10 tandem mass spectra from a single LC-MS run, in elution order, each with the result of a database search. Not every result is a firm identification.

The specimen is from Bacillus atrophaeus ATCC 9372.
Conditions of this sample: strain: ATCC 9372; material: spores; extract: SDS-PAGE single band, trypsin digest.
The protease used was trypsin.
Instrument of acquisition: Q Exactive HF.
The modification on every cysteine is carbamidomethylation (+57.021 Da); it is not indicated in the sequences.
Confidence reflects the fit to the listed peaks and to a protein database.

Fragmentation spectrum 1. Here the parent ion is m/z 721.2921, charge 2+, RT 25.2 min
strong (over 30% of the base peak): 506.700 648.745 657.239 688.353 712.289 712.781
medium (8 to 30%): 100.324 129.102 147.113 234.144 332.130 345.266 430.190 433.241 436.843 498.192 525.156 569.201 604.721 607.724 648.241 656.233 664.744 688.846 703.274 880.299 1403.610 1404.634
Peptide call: no reliable match

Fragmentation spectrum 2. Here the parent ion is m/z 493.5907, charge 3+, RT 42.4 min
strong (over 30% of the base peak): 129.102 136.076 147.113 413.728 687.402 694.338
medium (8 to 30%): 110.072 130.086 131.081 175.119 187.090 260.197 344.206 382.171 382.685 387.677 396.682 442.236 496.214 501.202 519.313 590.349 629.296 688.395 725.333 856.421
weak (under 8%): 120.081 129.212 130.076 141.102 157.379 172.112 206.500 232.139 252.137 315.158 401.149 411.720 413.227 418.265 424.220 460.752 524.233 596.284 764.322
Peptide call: M[Oxidation]IE[Dehydrated]EKYPATTAVK
Match probability: 0.45
Not ruled out: M[Oxidation]IEE[Dehydrated]KYPATTAVK (0.45)
The site of the modification is ambiguous.
Fragment assignments, assuming the first: 147.113 y1, 418.265 y4, 519.313 y5, 590.349 y6, 687.402 y7, 344.206 y7²⁺, 501.202 b4, 629.296 b5, 396.682 b6²⁺, 129.102 y1-H2O, 130.086 y1-NH3, 387.677 b6-H2O²⁺, 136.076 imm(Y)

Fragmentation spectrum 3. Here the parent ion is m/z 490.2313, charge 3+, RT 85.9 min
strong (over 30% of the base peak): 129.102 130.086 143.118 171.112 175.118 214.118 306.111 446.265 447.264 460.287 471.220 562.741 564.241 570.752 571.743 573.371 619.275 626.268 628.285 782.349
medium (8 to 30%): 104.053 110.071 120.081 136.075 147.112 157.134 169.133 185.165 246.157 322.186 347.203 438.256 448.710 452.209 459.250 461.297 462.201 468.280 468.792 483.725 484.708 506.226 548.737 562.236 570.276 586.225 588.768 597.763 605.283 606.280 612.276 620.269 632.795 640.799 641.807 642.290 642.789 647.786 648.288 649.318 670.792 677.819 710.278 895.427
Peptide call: GGVIMDVVNAEQAK and a calcium ion in place of two protons (+37.947 Da), position not fixed by the fragments
Match probability: 0.40
Fragment assignments: 147.112 y1, 506.226 y9²⁺, 571.743 y10²⁺, 628.285 y11²⁺, 677.819 y12²⁺, 471.220 y13³⁺, 214.118 b3, 710.278 b7, 129.102 y1-H2O, 130.086 y1-NH3, 562.741 y10-H2O²⁺, 619.275 y11-H2O²⁺, 104.053 imm(M)

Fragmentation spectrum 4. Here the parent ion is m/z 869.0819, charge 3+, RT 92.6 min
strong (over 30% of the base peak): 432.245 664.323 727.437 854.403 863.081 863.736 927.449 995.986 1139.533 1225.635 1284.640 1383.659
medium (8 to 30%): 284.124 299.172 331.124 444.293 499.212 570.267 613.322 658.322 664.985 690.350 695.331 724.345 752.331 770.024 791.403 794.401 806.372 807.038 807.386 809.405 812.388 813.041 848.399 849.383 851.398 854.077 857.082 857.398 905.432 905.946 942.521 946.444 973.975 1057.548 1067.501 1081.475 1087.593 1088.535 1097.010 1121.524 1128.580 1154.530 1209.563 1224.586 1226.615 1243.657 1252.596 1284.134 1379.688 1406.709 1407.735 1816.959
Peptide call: unassigned

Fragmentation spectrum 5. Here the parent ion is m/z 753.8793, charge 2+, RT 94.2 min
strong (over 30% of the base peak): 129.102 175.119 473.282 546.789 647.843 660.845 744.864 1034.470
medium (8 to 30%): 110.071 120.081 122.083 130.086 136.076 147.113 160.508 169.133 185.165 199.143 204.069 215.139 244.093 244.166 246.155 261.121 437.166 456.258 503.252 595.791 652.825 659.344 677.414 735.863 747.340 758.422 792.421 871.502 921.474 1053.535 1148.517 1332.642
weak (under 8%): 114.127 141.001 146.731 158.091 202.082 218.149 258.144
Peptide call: ADLDAQLVADNIAR + a sodium ion in place of a proton (+21.982 Da) (site open)
Match probability: 0.90
Fragment assignments: 175.119 y1, 246.155 y2, 473.282 y4, 659.344 y6, 758.422 y7, 871.502 y8, 437.166 b4, 1034.470 b10, 1148.517 b11, 1332.642 b13, 158.091 y1-NH3, 456.258 y4-NH3, 744.864 precursor-H2O²⁺

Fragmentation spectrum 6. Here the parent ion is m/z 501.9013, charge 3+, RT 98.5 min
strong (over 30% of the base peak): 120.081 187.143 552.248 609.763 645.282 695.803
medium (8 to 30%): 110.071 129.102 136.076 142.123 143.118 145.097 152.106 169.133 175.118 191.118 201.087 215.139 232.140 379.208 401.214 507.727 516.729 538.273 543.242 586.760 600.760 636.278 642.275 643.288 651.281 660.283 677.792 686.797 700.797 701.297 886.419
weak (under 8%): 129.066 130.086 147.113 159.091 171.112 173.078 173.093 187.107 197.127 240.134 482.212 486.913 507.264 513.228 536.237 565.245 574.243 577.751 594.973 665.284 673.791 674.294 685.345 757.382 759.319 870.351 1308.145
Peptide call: LTADSKEIEIFEA + a calcium ion in place of two protons (+37.947 Da) (site open)
Match probability: 0.90
Fragment assignments: 759.319 y6, 552.248 y9²⁺, 609.763 y10²⁺, 645.282 y11²⁺, 695.803 y12²⁺, 215.139 b2, 513.228 b9²⁺, 201.087 y2-H2O, 870.351 y7-H2O, 543.242 y9-H2O²⁺, 600.760 y10-H2O²⁺, 636.278 y11-H2O²⁺, 686.797 y12-H2O²⁺, 197.127 b2-H2O, 187.143 a2, 145.097 internal-TA-CO, 173.093 internal-TA, 120.081 imm(F)

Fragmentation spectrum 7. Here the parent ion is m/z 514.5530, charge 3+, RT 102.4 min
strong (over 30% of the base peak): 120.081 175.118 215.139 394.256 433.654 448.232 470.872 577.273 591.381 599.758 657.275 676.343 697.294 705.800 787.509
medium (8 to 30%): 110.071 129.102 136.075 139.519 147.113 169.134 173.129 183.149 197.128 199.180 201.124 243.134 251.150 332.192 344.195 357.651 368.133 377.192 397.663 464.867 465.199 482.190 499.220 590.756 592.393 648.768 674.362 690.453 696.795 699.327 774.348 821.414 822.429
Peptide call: MPDLNAADVEAAMR with a calcium ion in place of two protons (+37.947 Da); the site is not settled
Match probability: 0.90
Fragment assignments: 175.118 y1, 377.192 y3, 448.232 y4, 577.273 y5, 676.343 y6, 599.758 y11²⁺, 657.275 y12²⁺, 705.800 y13²⁺, 470.872 y13³⁺, 590.756 y11-H2O²⁺, 696.795 y13-H2O²⁺, 697.294 y13-NH3²⁺

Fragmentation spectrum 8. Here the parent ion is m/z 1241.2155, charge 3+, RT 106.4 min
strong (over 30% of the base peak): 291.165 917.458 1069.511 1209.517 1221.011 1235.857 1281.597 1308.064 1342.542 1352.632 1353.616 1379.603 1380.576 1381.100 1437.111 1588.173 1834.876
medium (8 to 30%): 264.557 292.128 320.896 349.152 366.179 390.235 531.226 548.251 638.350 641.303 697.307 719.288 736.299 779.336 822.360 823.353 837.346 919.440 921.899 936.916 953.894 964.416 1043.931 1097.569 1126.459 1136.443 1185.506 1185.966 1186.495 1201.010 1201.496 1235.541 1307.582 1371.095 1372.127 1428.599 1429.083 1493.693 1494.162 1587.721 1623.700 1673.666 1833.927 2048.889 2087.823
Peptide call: GQYQAGMIDGSPVPAYPEEQNVAPDSNTETFVSGK plus a calcium ion in place of two protons (+37.947 Da), site not determined
Match probability: 0.40
Fragment assignments: 291.165 y3, 390.235 y4, 638.350 y6, 1069.511 y10, 1281.597 y12, 641.303 y12²⁺, 1352.632 y13, 1043.931 y19²⁺, 1209.517 y22²⁺, 1307.582 y24²⁺, 1379.603 y26²⁺, 1437.111 y27²⁺, 1493.693 y28²⁺, 1587.721 y30²⁺, 349.152 b3, 548.251 b5, 736.299 b7, 964.416 b9, 1201.010 y22-NH3²⁺, 1371.095 y26-NH3²⁺, 1428.599 y27-NH3²⁺, 531.226 b5-NH3, 719.288 b7-NH3, 1235.541 precursor-NH3³⁺, 292.128 internal-QY

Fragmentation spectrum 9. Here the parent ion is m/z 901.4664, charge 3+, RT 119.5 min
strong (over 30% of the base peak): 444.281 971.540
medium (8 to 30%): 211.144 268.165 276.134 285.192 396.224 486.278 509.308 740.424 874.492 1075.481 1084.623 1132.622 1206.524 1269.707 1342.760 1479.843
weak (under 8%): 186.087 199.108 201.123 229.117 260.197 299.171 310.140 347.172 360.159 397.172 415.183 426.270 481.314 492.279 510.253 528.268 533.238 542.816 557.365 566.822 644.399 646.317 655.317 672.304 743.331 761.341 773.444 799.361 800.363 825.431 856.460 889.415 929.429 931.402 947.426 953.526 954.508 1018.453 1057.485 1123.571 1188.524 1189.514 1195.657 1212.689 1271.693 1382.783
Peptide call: FQAGELDWAGM[Oxidation]PLGQLPTESLPSLK picked at isotope +1
Match probability: 0.90
Calculated mass: 2700.3469 Da
Fragment assignments: 260.197 y2, 444.281 y4, 557.365 y5, 644.399 y6, 773.444 y7, 874.492 y8, 971.540 y9, 486.278 y9²⁺, 1084.623 y10, 542.816 y10²⁺, 1212.689 y11, 1269.707 y12, 1382.783 y13, 1479.843 y14, 740.424 y14²⁺, 276.134 b2, 347.172 b3, 533.238 b5, 646.317 b6, 761.341 b7, 947.426 b8, 1018.453 b9, 1075.481 b10, 426.270 y4-H2O, 953.526 y9-H2O, 954.508 y9-NH3, 1195.657 y11-NH3, 743.331 b7-H2O, 929.429 b8-H2O, 1057.485 b10-H2O, 186.087 internal-GQ, 199.108 internal-PT, 201.123 internal-SL, 211.144 internal-PL, 229.117 internal-LD, 268.165 internal-PLG, 299.171 internal-LGQ, 396.224 internal-PLGQ, 415.183 internal-GELD, 509.308 internal-PLGQL, 528.268 internal-PTESL

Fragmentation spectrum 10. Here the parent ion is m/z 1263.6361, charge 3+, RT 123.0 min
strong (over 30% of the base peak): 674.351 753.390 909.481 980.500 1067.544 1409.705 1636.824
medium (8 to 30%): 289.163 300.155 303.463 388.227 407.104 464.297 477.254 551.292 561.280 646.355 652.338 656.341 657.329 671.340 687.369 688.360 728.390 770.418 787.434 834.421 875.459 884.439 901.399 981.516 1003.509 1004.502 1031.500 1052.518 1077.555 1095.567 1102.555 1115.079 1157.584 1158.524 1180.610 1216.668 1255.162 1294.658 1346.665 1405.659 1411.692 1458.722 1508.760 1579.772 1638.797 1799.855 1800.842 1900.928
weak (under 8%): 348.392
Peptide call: EAVFNIISEVITGDNANVTYGAVDNLSAGVTTYVNR picked at isotope +2
Match probability: 0.95
Calculated mass: 3785.8748 Da
Fragment assignments: 289.163 y2, 388.227 y3, 551.292 y4, 652.338 y5, 753.390 y6, 909.481 y8, 980.500 y9, 1067.544 y10, 1180.610 y11, 1294.658 y12, 1409.705 y13, 1508.760 y14, 1636.824 y16, 1900.928 y18, 300.155 b3, 674.351 b6, 787.434 b7, 1003.509 b9, 656.341 b6-H2O, 657.329 b6-NH3, 770.418 b7-NH3, 646.355 a6